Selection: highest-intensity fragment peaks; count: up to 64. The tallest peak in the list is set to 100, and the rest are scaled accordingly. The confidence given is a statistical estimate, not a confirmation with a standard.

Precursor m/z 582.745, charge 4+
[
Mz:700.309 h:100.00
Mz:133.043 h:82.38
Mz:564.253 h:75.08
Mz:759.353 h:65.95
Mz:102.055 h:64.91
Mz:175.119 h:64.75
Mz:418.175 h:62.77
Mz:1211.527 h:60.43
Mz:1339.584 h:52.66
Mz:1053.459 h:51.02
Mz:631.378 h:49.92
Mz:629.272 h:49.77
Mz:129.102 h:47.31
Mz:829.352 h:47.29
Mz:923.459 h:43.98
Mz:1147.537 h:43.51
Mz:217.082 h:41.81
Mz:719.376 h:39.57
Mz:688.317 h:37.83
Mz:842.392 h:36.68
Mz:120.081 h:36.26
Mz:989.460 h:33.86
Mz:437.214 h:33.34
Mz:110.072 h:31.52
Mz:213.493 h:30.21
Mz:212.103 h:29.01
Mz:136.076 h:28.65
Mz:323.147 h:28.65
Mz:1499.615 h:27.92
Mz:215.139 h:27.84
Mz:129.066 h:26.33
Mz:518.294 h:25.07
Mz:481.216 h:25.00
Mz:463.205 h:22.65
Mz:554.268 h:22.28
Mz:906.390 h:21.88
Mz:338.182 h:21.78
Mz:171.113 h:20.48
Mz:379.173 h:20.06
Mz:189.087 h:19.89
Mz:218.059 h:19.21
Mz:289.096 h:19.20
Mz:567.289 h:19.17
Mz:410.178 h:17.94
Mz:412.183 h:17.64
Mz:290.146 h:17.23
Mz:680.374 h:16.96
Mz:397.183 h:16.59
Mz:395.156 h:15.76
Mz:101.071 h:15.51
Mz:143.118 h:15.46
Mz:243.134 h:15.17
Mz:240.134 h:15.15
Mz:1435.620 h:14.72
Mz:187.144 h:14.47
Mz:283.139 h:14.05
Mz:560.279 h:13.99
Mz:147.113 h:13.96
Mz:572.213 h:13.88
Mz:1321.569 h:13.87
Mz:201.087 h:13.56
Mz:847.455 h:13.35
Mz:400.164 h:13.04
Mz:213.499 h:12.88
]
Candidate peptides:
  KEC[Carbamidomethyl]PNAEC[Carbamidomethyl]GAGTFM[Oxidation]ANHFDR	99%
PTMs: carbamidomethylation on C3, carbamidomethylation on C8 and oxidation on M14
Formula: C95H142N30O33S3
Calculated monoisotopic mass: 2326.9518 Da
Matched intensity: 56%
Bond coverage: 13 of 19
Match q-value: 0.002
Order not shown by the fragments: K1-C3, P4-N5, G9-A10, G11-T12, N16-H17
Assigned peaks: 700.309 [b6] | 133.043 [immonium C(cam)] | 759.353 [y6] | 102.055 [immonium E] | 175.119 [y1] | 418.175 [b3] | 1211.527 [y10] | 1339.584 [y12] | 1053.459 [y8] | 629.272 [b5] | 829.352 [b7] | 688.317 [y5] | 842.392 [y7-CH4SO] | 120.081 [immonium F] | 989.460 [y8-CH4SO] | 437.214 [y3] | 110.072 [immonium H] | 323.147 [int(ANH)] | 1499.615 [y13] | 906.390 [y7] | 289.096 [int(C[Carbamidomethyl]GA)] | 412.183 [int(PNAE)] | 290.146 [y2] | 240.134 [b2-H2O] | 1435.620 [y13-CH4SO] | 283.139 [int(PNA)] | 572.213 [int(PNAEC[Carbamidomethyl])] | 1321.569 [y12-H2O] | 400.164 [b3-H2O]

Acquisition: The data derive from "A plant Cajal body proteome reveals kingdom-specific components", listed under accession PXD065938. Taxonomy: Nicotiana benthamiana. Recorded for this sample: material: leaf; extract: streptavidin-enriched biotinylated proteins; treatment: biotin labelling; method: Q Exactive HF, top7; pooled peak list. Digestion of the proteins employed trypsin. Note that fragments of known charge are reported as if singly charged.